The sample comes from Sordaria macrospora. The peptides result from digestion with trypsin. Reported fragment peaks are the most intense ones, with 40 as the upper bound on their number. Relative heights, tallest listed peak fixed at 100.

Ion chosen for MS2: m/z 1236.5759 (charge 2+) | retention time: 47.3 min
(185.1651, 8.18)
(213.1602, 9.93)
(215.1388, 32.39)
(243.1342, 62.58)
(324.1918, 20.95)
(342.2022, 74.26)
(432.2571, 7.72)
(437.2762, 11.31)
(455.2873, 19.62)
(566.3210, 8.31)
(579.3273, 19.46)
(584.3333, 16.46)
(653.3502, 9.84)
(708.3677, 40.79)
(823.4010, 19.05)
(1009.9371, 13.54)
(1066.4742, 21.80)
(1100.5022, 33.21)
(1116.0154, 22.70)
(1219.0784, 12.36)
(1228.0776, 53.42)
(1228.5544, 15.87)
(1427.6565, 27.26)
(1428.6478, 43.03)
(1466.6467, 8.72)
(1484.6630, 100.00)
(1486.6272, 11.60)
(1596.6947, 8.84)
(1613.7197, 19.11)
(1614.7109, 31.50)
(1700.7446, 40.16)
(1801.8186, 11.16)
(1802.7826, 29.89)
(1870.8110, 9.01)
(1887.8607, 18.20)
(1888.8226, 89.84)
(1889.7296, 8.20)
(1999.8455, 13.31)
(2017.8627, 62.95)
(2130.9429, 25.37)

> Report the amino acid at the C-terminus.
That is lysine (K).

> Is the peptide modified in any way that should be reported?
No, there is none to report.

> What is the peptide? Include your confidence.
EIVIESTSEGPTENYDEFREK, 0.99

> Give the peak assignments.
185.1651 is IV-CO internal, 213.1602 is IV internal, 215.1388 is a2, 243.1342 is b2, 324.1918 is b3-H2O, 342.2022 is b3, 432.2571 is y3, 437.2762 is b4-H2O, 455.2873 is b4, 566.3210 is b5-H2O, 579.3273 is y4, 584.3333 is b5, 653.3502 is b6-H2O, 708.3677 is y5, 823.4010 is y6, 1100.5022 is y8, 1228.0776 is precursor-NH3++, 1427.6565 is y11, 1428.6478 is y11 isotope, 1466.6467 is y12-H2O, 1484.6630 is y12, 1596.6947 is y13-NH3, 1613.7197 is y13, 1614.7109 is y13 isotope, 1700.7446 is y14, 1870.8110 is y16-H2O, 1888.8226 is y16, 1999.8455 is y17-H2O, 2017.8627 is y17, 2130.9429 is y18

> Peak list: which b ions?
b2, b3, b4 and b5.

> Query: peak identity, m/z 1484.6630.
m/z 1484.6630 corresponds to y12, i.e. the last 12 residues (GPTENYDEFREK), charge 1+.

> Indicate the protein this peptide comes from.
Cofilin (SMACR_12757, A0A8S9A0L3), residues 18 to 38.